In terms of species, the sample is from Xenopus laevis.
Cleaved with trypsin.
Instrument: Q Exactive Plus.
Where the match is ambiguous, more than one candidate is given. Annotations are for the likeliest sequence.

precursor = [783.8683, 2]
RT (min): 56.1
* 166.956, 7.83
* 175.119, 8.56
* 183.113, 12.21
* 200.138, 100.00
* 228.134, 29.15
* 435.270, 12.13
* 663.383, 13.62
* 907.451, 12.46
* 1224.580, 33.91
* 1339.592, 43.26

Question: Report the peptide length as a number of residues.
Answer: Peptide length = 13 residues.

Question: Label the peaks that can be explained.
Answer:
| m/z | ion |
|---|---|
| 175.119 | y1 |
| 200.138 | a2 |
| 228.134 | b2 |
| 435.270 | y3 |
| 663.383 | y5 |
| 907.451 | y7 |
| 1224.580 | y10 |
| 1339.592 | y11 |

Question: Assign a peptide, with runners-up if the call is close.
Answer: NLDSTEEDLDFLR (firm, 99%)

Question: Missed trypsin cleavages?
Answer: The peptide contains none.

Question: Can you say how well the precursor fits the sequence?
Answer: Referenced to the computed m/z of 783.8677, the error is +0.7 ppm.

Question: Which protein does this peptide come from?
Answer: Prefoldin subunit 3 (vbp1.L, Q7SYV4), residues 149 to 161 (not unique: other genes encoding it, 1).

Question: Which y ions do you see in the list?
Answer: y1, y3, y5, y7, y10 and y11.